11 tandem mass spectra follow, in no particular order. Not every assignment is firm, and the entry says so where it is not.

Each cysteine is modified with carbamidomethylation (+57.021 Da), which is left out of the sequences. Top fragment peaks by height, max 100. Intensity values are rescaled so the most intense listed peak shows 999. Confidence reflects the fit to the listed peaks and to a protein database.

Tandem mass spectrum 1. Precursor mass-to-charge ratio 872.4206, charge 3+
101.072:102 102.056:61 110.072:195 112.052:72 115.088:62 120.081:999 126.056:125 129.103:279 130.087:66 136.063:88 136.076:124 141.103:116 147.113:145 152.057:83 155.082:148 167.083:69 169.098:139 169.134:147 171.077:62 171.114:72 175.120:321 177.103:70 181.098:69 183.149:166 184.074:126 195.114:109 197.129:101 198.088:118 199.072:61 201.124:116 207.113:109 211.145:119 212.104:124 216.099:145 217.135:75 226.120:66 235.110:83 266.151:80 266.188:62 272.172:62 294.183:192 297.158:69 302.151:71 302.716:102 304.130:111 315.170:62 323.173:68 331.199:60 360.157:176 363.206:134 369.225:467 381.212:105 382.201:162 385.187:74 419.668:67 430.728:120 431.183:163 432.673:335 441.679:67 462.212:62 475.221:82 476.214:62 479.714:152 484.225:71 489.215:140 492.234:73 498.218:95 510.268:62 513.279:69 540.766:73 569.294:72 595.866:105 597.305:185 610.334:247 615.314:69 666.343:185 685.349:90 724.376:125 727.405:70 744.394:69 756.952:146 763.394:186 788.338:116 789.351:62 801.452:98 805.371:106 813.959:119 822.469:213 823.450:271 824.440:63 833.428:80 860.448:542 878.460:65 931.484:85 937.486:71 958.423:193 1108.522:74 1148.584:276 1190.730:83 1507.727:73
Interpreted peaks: y1 +R (175.120) | y5 (513.279) | y6 +P (610.334) | y7 +N (724.376) | y8 +V (823.450) | y9 +N (937.486) | y11 +PN (1148.584) | y14 +PFD (1507.727) | b7++ (441.679) | b8++ +L (498.218) | b9 +I (1108.522) | y6-NH3++ (297.158) | b7-H2O++ (432.673) | b8-H2O++ (489.215) | b12-H3PO4++ (685.349) | internal PFD (360.157) | imm(F) (120.081)
Peptide matches:
1. DRRDS[Phospho]ATLIPFDPNNVNPGPPSR [low, 55%]
2. DRRDSAT[Phospho]LIPFDPNNVNPGPPSR [very low, 35%]
Positional isomers that this scan does not fully resolve.

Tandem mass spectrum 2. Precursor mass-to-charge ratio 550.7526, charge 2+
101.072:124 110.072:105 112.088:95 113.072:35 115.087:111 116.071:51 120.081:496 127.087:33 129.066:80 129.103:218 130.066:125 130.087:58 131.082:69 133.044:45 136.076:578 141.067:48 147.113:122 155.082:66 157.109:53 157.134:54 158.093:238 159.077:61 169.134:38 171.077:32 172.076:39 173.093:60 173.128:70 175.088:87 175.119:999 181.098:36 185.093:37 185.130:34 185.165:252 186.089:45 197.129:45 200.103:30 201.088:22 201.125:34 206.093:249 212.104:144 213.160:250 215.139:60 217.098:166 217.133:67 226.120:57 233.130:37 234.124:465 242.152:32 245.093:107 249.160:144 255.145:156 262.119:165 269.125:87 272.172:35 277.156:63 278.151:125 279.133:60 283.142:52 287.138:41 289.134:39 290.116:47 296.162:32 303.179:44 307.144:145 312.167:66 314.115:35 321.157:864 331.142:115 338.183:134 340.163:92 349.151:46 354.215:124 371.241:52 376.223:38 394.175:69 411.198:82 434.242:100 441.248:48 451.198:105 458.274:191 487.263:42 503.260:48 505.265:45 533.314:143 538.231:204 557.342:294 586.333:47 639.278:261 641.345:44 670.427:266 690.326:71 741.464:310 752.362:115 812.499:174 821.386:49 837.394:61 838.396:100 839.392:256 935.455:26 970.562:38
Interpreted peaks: y1 +K (147.113) | y2 +C (307.144) | y3 +S (394.175) | y4 +G (451.198) | y5 +S (538.231) | y6 +T (639.278) | y7 +L (752.362) | y8 +S (839.392) | b2 +NF (262.119) | b3 +S (349.151) | y1-H2O (129.103) | y1-NH3 (130.087) | y2-H2O (289.134) | y2-NH3 (290.116) | y8-H2O (821.386) | y8-H2O++ (411.198) | b2-NH3 (245.093) | b3-H2O (331.142) | a2 (234.124) | a3 (321.157) | imm(F) (120.081) | imm(C(cam)) (133.044)
Peptide matches:
1. NFSLTSGSCK [high, 99%]
PTMs: only the fixed ones | Calculated mass: 1099.4968 Da | Backbone bonds with an ion: 8 of 9 | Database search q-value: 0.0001

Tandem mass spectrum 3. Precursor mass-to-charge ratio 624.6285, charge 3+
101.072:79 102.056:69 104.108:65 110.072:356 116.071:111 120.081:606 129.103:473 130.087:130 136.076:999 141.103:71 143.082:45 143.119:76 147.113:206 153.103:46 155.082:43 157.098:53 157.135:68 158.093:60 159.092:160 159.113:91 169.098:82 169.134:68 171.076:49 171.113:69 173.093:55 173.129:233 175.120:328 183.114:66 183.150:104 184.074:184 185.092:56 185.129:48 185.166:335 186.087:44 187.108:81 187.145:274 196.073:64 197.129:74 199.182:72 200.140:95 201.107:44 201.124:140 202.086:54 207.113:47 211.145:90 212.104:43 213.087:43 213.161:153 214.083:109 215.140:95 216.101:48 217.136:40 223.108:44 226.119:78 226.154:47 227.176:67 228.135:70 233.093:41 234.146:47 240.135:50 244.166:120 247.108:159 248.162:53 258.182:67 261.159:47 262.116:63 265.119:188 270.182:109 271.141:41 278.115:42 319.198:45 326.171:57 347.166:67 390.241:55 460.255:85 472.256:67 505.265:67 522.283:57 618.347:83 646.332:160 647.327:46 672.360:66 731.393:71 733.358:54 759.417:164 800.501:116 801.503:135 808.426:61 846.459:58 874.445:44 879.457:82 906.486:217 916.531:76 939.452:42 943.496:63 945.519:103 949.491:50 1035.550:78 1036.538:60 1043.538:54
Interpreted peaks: y1 +R (175.120) | y3 +GD (347.166) | y4 +I (460.255) | y5 +W (646.332) | y6 +L (759.417) | y7 +F (906.486) | y8 +H (1043.538) | y8++ (522.283) | y1-NH3 (158.093) | a1 (102.056) | a2 (265.119) | imm(H) (110.072) | imm(F) (120.081) | imm(Y) (136.076) | imm(W) (159.092)
Peptide matches:
1. EYYNTSAHFLWIGDR [high, 99%]
PTMs: none | Calculated mass: 1870.8638 Da | Backbone bonds with an ion: 7 of 14 | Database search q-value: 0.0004

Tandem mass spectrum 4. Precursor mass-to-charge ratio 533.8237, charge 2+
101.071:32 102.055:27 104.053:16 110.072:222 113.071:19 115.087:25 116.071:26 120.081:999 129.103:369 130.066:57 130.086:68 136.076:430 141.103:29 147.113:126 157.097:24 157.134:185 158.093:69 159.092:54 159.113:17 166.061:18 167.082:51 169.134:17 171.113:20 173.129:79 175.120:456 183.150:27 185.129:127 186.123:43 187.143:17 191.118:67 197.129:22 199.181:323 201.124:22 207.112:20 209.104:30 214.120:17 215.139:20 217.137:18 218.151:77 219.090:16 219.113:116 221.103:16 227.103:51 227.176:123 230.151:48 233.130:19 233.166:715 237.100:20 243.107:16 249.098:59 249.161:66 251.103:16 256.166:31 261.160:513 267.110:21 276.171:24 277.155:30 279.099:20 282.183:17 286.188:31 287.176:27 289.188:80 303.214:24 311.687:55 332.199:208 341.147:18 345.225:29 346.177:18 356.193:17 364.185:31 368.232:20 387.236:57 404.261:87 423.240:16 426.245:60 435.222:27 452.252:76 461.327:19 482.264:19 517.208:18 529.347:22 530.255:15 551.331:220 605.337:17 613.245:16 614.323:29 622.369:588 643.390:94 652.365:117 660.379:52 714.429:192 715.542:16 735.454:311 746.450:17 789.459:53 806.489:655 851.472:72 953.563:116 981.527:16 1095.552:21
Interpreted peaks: y1 +R (175.120) | y2 +K (303.214) | y3 +T (404.261) | y4 +F (551.331) | y4++ (276.171) | y5 +A (622.369) | y5++ (311.687) | y6 +I (735.454) | y6++ (368.232) | y7 +A (806.489) | y8 +F (953.563) | b2 +LF (261.160) | b3 +A (332.199) | y1-NH3 (158.093) | y2-NH3 (286.188) | y3-NH3 (387.236) | y5-NH3 (605.337) | y7-NH3 (789.459) | a2 (233.166) | internal AI-CO (157.134) | internal AI (185.129) | internal FA-CO (191.118) | internal FA (219.113) | internal TK (230.151) | internal AIA (256.166) | imm(F) (120.081)
Peptide matches:
1. LFAIAFTKR [high, 99%]
PTMs: none | Calculated mass: 1065.6335 Da | Backbone bonds with an ion: 8 of 8 | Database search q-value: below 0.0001

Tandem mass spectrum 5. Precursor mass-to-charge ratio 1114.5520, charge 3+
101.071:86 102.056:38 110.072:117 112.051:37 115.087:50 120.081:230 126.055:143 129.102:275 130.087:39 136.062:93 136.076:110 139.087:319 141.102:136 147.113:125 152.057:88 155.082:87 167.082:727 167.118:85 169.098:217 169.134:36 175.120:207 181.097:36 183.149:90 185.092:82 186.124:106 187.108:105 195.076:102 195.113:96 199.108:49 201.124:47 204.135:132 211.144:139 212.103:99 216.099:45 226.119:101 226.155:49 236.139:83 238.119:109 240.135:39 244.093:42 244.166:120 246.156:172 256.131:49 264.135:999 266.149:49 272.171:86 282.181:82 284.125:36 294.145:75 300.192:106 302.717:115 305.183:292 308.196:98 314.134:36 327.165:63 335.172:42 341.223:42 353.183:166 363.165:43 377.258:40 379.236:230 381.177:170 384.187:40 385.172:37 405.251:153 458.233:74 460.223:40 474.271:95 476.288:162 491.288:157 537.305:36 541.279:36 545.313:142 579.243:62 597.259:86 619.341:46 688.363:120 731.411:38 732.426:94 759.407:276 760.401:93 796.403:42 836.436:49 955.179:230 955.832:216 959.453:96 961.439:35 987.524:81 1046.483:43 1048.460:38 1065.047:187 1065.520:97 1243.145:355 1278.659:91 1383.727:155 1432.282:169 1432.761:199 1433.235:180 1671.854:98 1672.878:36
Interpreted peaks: y1 +K (147.113) | y2 +G (204.135) | y3 +T (305.183) | y5 +SV (491.288) | y6 +Q (619.341) | y7 +I (732.426) | y16 (1671.854) | y16++ (836.436) | y25++ (1243.145) | y26++ +A (1278.659) | y28++ +PL (1383.727) | y30+++ +PP (987.524) | y1-H2O (129.102) | y1-NH3 (130.087) | y2-H2O (186.124) | b3-H3PO4 (284.125) | b4-H3PO4 (381.177) | b7-H3PO4 (688.363) | b8-H3PO4 (759.407) | a2 (187.108) | internal APS-H2O (238.119) | internal APA (240.135) | internal APS (256.131) | internal PLA (282.181) | internal PPL (308.196) | internal APSA (327.165) | internal PSAP (353.183) | internal AFGS (363.165) | internal PPLA (379.236) | internal PPPL (405.251) | internal PAFGS (460.223) | internal PPPLA (476.288) | internal PLAPSA (537.305) | imm(Q) (101.071) | imm(E) (102.056) | imm(F) (120.081)
Peptide matches:
1. DVS[Phospho]PPPLAPSAPAFGSVPSRQPSSAEIQSVTGK [fairly high, 90%]
PTMs: phosphorylation on S3 | Calculated mass: 3340.6341 Da | Backbone bonds with an ion: 11 of 32 | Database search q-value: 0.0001

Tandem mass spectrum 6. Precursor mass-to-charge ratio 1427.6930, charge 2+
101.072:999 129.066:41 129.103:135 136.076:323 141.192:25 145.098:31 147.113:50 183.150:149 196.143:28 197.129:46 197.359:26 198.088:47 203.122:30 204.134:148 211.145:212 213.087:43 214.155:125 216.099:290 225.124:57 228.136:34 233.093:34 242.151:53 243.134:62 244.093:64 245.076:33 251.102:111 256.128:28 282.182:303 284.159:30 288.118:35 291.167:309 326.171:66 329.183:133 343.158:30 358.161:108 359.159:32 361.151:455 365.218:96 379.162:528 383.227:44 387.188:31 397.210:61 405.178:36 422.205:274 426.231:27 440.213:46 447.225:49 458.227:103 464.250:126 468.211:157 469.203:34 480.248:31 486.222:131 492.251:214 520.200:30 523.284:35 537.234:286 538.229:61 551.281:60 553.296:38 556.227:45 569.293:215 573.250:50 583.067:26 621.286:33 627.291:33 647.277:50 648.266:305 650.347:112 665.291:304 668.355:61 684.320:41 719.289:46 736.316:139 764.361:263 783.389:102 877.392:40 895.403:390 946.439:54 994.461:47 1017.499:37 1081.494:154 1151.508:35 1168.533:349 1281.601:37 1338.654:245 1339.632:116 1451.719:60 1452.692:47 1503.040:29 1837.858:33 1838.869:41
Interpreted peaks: y1 +K (147.113) | y2 +G (204.134) | y3 +S (291.167) | y4 +M (422.205) | y5 +D (537.234) | y6 +Q (665.291) | y7 +V (764.361) | y8 +M (895.403) | y9 +V (994.461) | y10 +S (1081.494) | y11 +S (1168.533) | y12 +I (1281.601) | y13 +G (1338.654) | y14 +L (1451.719) | b2 +YS (251.102) | b3 +Q (379.162) | b4 +I (492.251) | b5 +E (621.286) | b6 +D (736.316) | b8 +PL (946.439) | b9 +A (1017.499) | y1-H2O (129.103) | y4-NH3 (405.178) | y5-NH3 (520.200) | y6-H2O (647.277) | y6-NH3 (648.266) | y8-H2O (877.392) | y11-NH3 (1151.508) | b2-H2O (233.093) | b3-H2O (361.151) | b6-NH3 (719.289) | a4 (464.250) | internal PL-CO (183.150) | internal SQ-H2O (198.088) | internal PL (211.145) | internal DP (213.087) | internal QI-CO (214.155) | internal SQ (216.099) | internal IE-H2O (225.124) | internal VQ (228.136) | internal QI (242.151) | internal IE (243.134) | internal QD (244.093) | internal ED (245.076) | internal PLA (282.182) | internal TAD (288.118) | internal DPL (326.171) | internal SQI (329.183) | internal VQD (343.158) | internal IED (358.161) | internal ATAD (359.159) | internal PLAT (383.227) | internal TADV (387.188) | internal DPLA (397.210) | internal SQIE (458.227) | internal QIED (486.222) | internal PLATAD (569.293) | imm(Q) (101.072) | imm(Y) (136.076)
Peptide matches:
1. YSQIEDPLATADVLGISSVMVQDMSGK [high, 99%]
PTMs: none | Calculated mass: 2853.3776 Da | Backbone bonds with an ion: 21 of 26 | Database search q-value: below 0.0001

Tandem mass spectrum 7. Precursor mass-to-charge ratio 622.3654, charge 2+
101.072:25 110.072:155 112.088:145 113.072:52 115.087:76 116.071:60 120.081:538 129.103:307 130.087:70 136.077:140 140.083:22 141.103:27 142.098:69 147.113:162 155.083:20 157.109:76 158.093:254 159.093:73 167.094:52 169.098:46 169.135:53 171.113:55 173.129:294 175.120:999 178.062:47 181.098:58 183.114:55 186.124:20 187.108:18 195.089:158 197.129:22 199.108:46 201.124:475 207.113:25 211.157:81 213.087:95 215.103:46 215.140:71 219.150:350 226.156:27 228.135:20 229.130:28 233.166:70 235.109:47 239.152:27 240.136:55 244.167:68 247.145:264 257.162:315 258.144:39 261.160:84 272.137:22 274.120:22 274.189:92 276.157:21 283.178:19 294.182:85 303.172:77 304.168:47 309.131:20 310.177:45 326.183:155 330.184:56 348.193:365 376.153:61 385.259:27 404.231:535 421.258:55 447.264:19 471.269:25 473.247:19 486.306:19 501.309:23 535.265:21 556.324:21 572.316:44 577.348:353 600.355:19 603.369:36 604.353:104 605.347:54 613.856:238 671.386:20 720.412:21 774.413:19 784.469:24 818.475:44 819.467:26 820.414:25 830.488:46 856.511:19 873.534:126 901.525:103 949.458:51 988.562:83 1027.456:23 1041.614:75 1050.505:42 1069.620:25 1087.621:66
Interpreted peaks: y1 +R (175.120) | y5 (471.269) | y6 +T (572.316) | y7 +V (671.386) | y8 +I (784.469) | y10 +GF (988.562) | y11 +V (1087.621) | b8 (830.488) | b9 +A (901.525) | b11 +PA (1069.620) | y1-H2O (157.109) | y1-NH3 (158.093) | y2-NH3 (229.130) | y3-NH3 (326.183) | b2-NH3 (239.152) | b5-NH3 (556.324) | a9 (873.534) | parent-NH3++ (613.856) | internal APA (240.136) | internal VTG (258.144) | internal VGF (304.168) | imm(R-NH3) (112.088) | imm(F) (120.081)
Peptide matches:
1. RVGFIVTGAPAR [high, 99%]
PTMs: none | Calculated mass: 1242.7197 Da | Backbone bonds with an ion: 9 of 11 | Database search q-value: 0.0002

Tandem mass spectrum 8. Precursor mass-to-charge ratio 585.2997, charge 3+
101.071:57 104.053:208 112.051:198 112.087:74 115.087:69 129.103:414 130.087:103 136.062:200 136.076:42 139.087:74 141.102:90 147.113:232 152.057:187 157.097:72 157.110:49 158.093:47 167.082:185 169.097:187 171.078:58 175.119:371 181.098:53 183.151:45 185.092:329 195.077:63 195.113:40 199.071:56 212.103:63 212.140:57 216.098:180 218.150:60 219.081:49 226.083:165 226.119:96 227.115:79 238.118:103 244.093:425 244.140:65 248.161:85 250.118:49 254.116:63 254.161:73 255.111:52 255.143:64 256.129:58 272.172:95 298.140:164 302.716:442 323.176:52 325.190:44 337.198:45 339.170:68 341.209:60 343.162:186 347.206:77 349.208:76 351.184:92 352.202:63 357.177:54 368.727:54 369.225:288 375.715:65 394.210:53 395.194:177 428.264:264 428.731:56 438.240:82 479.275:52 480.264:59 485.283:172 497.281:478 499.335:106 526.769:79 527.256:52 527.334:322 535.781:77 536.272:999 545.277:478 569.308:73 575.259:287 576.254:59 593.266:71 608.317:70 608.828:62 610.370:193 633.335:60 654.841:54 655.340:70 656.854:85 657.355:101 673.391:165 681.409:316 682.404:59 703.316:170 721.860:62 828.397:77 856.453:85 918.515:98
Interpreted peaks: y1 +K (147.113) | y2 +T (248.161) | y3 +T (349.208) | y6 +PNL (673.391) | y6++ (337.198) | b4 (428.264) | b5 +V (527.334) | y1-H2O (129.103) | y1-NH3 (130.087) | y8-H3PO4 (856.453) | y8-H3PO4++ (428.731) | b6-H2O (610.370) | a5 (499.335) | imm(R-NH3) (112.087)
Peptide matches:
1. RVTAVTTANS[Phospho]PNLTTK [medium, 75%]
2. RVTAVT[Phospho]TANSPNLTTK [very low, 10%]
3. RVTAVTT[Phospho]ANSPNLTTK [very low, 5%]
Positional isomers that this scan does not fully resolve.

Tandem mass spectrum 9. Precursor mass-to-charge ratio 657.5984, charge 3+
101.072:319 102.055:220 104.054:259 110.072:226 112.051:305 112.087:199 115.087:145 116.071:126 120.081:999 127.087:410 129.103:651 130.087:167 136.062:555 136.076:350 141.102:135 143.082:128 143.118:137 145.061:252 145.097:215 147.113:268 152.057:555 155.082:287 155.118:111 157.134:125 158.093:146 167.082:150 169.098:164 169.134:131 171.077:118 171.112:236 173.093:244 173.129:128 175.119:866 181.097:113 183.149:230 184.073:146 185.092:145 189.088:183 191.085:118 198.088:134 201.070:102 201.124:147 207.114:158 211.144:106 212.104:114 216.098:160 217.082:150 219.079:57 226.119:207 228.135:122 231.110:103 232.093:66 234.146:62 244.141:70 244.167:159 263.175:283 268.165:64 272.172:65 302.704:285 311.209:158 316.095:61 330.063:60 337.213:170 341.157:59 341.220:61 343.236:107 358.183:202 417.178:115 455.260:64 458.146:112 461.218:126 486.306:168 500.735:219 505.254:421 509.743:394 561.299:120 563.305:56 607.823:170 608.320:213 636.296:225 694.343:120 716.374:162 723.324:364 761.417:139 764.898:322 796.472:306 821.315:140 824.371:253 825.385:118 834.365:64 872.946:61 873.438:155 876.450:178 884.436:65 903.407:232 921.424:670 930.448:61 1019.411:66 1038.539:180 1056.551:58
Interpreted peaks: y1 +R (175.119) | y6 (821.315) | y8 +PT (1019.411) | b2 +SG (145.061) | b3 +S (232.093) | b5 +QG (417.178) | y1-NH3 (158.093) | y2-H3PO4 (244.141) | y3-H3PO4 (358.183) | y4-H3PO4 (505.254) | y5-H3PO4 (636.296) | y6-H3PO4 (723.324) | y7-H3PO4 (824.371) | y8-H3PO4 (921.424) | y8-H3PO4++ (461.218) | y9-H3PO4++ (509.743) | imm(Q) (101.072) | imm(M) (104.054) | imm(R-NH3) (112.087) | imm(F) (120.081)
Peptide matches:
1. SGSQGM[Oxidation]SFGPPTSMFNS[Phospho]R [high, 99%]
PTMs: oxidation on M6 and phosphorylation on S17 | Calculated mass: 1969.7700 Da | Backbone bonds with an ion: 6 of 17

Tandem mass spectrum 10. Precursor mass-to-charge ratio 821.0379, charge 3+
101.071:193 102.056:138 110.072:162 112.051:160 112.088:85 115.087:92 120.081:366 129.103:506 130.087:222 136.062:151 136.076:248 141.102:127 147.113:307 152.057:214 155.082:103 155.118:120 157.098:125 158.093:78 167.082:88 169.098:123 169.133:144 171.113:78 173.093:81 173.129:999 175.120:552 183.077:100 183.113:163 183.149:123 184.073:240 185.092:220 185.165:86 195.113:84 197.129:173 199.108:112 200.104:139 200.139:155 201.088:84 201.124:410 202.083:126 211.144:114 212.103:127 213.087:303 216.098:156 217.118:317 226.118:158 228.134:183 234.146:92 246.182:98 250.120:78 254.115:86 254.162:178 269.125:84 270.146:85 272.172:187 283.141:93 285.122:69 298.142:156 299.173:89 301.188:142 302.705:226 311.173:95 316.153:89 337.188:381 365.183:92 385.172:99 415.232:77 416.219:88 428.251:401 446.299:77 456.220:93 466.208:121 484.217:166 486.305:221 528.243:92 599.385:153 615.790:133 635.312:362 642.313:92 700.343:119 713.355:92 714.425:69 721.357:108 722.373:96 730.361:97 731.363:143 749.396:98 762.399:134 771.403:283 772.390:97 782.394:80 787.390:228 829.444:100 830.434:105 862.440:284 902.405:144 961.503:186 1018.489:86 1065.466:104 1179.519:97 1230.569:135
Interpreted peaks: y1 +K (147.113) | y2 +V (246.182) | y4 +SL (446.299) | y6 +CD (721.357) | b2 +TV (201.124) | b3 +D (316.153) | y1-H2O (129.103) | y1-NH3 (130.087) | y9-H3PO4 (1018.489) | y11-H3PO4 (1230.569) | y11-H3PO4++ (615.790) | b2-H2O (183.113) | b3-H2O (298.142) | b4-H2O (385.172) | a2 (173.129)
Peptide matches:
1. TVDSLSTNITTPDLS[Phospho]DCDSLVK [fairly high, 90%]
PTMs: phosphorylation on S15 | Calculated mass: 2460.0979 Da | Backbone bonds with an ion: 6 of 21

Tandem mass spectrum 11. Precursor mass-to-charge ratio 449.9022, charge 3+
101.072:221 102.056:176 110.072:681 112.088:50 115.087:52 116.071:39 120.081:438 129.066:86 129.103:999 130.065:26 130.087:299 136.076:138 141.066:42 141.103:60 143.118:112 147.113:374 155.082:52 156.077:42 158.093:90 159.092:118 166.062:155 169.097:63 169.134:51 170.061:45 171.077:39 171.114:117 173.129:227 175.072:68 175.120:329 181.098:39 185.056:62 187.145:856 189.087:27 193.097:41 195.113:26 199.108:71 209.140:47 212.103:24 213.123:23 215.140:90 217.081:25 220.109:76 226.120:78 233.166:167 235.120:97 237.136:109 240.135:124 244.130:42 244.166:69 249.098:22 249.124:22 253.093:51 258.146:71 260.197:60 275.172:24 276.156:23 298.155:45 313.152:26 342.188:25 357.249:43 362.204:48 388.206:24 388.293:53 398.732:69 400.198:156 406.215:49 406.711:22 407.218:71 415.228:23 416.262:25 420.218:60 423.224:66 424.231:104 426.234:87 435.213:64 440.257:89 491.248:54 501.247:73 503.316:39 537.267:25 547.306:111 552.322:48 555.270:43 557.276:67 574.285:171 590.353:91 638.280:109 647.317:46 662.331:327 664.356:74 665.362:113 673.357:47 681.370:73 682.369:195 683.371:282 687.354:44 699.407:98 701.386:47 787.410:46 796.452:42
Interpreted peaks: y1 +K (147.113) | y2 +I (260.197) | y3 +K (388.293) | y4 +D (503.316) | y5 +S (590.353) | y7++ +EQ (424.231) | b2++ +KW (158.093) | b4 +AD (501.247) | y1-H2O (129.103) | y1-NH3 (130.087) | y6-NH3 (701.386) | y7-H2O++ (415.228) | b2-NH3 (298.155) | imm(Q) (101.072) | imm(E) (102.056) | imm(W) (159.092)
Peptide matches:
1. KWADEQSDKIK [fairly high, 90%]
PTMs: none | Calculated mass: 1346.6830 Da | Backbone bonds with an ion: 7 of 10 | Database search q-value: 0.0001

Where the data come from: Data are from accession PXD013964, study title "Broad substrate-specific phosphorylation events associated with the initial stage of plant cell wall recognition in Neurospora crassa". The sample material stems from Neurospora crassa. Mycelia lysed, reduced, alkylated, trypsin digested, C18 desalted; 200 µg peptides enriched for phosphopeptides by Fe3+-NTA IMAC; label-free LC-MS/MS on Q Exactive (HF) for global and phospho-proteome. The proteins had been digested by trypsin.